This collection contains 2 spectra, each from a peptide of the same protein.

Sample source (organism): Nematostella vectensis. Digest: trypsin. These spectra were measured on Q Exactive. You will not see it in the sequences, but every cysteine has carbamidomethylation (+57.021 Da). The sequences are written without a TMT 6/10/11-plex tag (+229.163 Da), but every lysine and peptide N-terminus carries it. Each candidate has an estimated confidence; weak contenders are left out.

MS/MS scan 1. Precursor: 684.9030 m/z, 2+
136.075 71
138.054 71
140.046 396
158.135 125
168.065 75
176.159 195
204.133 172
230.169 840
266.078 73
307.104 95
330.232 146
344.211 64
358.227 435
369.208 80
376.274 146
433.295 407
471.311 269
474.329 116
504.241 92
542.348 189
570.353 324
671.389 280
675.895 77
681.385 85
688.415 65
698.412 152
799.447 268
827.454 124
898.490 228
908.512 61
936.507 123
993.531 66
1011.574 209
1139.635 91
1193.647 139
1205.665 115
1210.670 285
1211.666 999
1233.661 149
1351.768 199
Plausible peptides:
#1 QLAEQHGK (prob. 99%)
Marked peaks:
230.169  tag ion
358.227  b1
433.295  y2
570.353  y3
671.389  b4
471.311  b2
799.447  b5
898.490  y6
1011.574  y7
542.348  b3
698.412  y4
376.274  y1
330.232  a1
827.454  y5
936.507  b6
681.385  y4-17
675.895  p-18(2+)
993.531  b7
908.512  a6

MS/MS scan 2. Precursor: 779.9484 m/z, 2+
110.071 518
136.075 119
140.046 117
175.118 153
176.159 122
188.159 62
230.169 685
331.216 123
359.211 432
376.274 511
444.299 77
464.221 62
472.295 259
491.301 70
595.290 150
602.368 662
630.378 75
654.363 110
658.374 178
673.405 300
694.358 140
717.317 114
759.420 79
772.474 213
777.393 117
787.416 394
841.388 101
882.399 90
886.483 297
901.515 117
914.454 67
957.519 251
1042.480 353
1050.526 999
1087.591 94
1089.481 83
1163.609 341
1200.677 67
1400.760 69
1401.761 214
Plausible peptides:
#1 ELWEVAPEK (prob. 99%)
Marked peaks:
230.169  tag ion
602.368  y3
376.274  y1
359.211  b1
787.416  b4
673.405  y4
886.483  b5
472.295  b2
957.519  b6
772.474  y5
658.374  b3
331.216  a1
901.515  y6
1087.591  y7
759.420  a4
444.299  a2
630.378  a3
1200.677  y8

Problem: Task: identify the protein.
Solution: Electron transfer flavoprotein-ubiquinone oxidoreductase (NEMVEDRAFT_v1g228390, A7RNA5).

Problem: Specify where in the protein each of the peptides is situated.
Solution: QLAEQHGK (78-85), ELWEVAPEK (266-274).

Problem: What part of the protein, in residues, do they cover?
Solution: 3% (17 of 607 residues).